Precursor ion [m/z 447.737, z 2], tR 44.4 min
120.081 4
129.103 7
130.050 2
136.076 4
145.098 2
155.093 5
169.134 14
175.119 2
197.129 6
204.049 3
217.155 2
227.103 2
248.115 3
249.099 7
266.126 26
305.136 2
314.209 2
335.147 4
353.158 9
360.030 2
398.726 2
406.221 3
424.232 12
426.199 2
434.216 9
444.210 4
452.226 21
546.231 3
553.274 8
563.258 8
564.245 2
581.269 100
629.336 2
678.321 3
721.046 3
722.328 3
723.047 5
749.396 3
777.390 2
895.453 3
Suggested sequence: HQSVEPVV (very strong, 99%)
Modified residues: none | Bonds covered: 6 of 7 | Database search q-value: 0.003 | Observed mass: 893.459 Da
Matched peaks:
- int PV-CO, 169.134
- int PV, 197.129
- y2, 217.155
- int EP, 227.103
- b2-H2O, 248.115
- b2-NH3, 249.099
- b2, 266.126
- y3, 314.209
- b3-H2O, 335.147
- b3, 353.158
- a4, 424.232
- b4-H2O, 434.216
- int QSVE, 444.210
- b4, 452.226
- a5, 553.274
- b5-H2O, 563.258
- b5-NH3, 564.245
- b5, 581.269
- b6, 678.321
- a7, 749.396
- b7, 777.390

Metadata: Species: Homo sapiens. Peptides analyzed as is, no protease digest. The peptides were measured on orbitrap.